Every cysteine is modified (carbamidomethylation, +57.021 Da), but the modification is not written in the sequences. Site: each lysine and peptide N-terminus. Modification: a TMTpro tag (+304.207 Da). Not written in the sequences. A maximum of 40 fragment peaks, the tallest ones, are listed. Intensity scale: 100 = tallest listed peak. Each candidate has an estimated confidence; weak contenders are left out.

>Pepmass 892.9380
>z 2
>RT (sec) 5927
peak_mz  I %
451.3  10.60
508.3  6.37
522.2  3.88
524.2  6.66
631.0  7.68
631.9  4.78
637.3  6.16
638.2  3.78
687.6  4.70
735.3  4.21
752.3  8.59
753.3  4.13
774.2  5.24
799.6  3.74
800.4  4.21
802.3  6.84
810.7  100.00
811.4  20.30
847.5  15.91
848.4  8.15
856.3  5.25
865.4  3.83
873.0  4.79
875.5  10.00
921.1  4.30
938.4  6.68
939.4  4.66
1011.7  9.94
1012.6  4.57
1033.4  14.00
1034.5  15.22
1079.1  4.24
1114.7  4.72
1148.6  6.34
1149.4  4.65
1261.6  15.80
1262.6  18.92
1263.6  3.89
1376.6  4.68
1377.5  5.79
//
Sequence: ALSGDVWDIDNEF [0.90]
Mods: only the fixed ones
Share of listed intensity explained: 28%
Bond coverage: 5 of 12
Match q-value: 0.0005
Species: Homo sapiens
Observed mass: 1783.861 Da
Residues whose order the peaks leave open: A1-V6, N11-F13
Assigned peaks: 847.5 (b6) | 1261.6 (b9) | 1033.4 (b7) | 752.3 (y6) | 848.4 (b6 13C) | 938.4 (y7) | 524.2 (y4) | 1148.6 (b8) | 637.3 (y5) | 1376.6 (b10) | 939.4 (y7 13C) | 1149.4 (b8 13C) | 735.3 (y6-NH3) | 753.3 (y6 13C)

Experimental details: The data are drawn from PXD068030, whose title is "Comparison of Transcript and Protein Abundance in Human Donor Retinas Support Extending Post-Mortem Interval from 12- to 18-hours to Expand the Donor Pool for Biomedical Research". Source species: Homo sapiens. Sample conditions: material: retina (macular punch inferior to fovea); mixed in multiplex: post-mortem interval 12 h and 18 h, 7 donors; fraction: high pH fraction 21% acetonitrile. The protease here was trypsin. MS2 spectra: CID, acquired on Orbitrap Eclipse. Fragment tolerance: 0.5 m/z.